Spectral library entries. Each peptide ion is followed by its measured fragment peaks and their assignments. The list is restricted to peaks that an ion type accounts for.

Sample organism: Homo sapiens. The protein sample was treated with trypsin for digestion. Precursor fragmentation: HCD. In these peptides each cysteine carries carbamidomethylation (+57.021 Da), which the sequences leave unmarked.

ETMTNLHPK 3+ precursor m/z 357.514
110.0714 ... 35.74 H immonium
129.1021 ... 17.66 y1-H2O
130.0859 ... 3.86 y1-NH3
147.1129 ... 14.61 y1
203.1033 ... 5.80 a2
213.0863 ... 22.72 b2-H2O
226.1549 ... 16.08 y2-H2O
244.1652 ... 100.00 y2
247.6569 ... 3.88 y4^2
304.6797 ... 11.39 y5^2
329.1814 ... 3.45 internal TNL
346.1973 ... 10.55 y6-H2O^2
346.6934 ... 10.89 y6-NH3^2
355.2028 ... 35.50 y6^2
363.2130 ... 6.98 y3-H2O
365.1915 ... 31.20 internal NLH
381.2228 ... 26.76 y3
411.7188 ... 12.23 y7-H2O^2
420.7220 ... 15.53 y7^2
466.2400 ... 30.79 internal TNLH
494.3081 ... 33.45 y4
591.3260 ... 14.86 y5-NH3
608.3513 ... 54.25 y5
709.3977 ... 65.14 y6
Probability: 99%